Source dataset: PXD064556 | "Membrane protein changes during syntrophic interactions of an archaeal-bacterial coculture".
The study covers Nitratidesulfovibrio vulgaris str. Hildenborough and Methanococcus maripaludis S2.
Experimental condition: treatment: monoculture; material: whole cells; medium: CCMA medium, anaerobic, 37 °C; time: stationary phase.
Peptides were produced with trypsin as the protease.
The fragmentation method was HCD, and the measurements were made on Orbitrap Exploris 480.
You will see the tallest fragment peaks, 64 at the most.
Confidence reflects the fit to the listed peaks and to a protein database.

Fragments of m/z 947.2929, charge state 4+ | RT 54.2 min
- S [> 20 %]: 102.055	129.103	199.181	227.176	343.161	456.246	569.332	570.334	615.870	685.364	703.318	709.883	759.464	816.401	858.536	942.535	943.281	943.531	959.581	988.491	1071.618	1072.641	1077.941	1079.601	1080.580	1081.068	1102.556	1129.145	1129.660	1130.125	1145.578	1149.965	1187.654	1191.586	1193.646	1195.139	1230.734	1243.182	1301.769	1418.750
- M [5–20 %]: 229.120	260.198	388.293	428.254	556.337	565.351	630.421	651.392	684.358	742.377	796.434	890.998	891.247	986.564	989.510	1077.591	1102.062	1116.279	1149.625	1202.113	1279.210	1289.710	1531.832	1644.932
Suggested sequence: ILITDPLHESAVEILKQAGEVEVATGLTVEELKLK
Reliability: 0.99
Alternatives: none found
PTMs: none; Elemental formula: C170H289N41O55; Intensity explained: 54%; Backbone bonds with an ion: 21 of 34; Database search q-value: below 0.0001; Protein: D-3-phosphoglycerate dehydrogenase (serA, Q6LWW6); Protein positions: 4-38; Order not shown by the fragments: T4-D5, P6-V12, K16-Q17, G19-E20, G26-L27, E31-L32, L34-K35
Annotation: 102.055 = imm. E; 129.103 = y1-H2O; 199.181 = a2; 227.176 = b2; 229.120 = internal VE; 260.198 = y2; 388.293 = y3; 556.337 = b5; 565.351 = y10(2+); 615.870 = y11(2+); 630.421 = y5; 651.392 = y12(2+); 709.883 = b13(2+); 759.464 = y6; 858.536 = y7; 942.535 = y8-NH3; 943.531 = y18(2+); 959.581 = y8; 986.564 = b18(2+); 1071.618 = y20(2+); 1077.591 = y30(3+); 1079.601 = b20(2+); 1129.145 = b21(2+); 1149.625 = y32(3+); 1149.965 = y32(3+)+i; 1193.646 = b22(2+); 1230.734 = y11; 1243.182 = b23(2+); 1289.710 = b12; 1301.769 = y12; 1418.750 = b13; 1531.832 = b14; 1644.932 = b15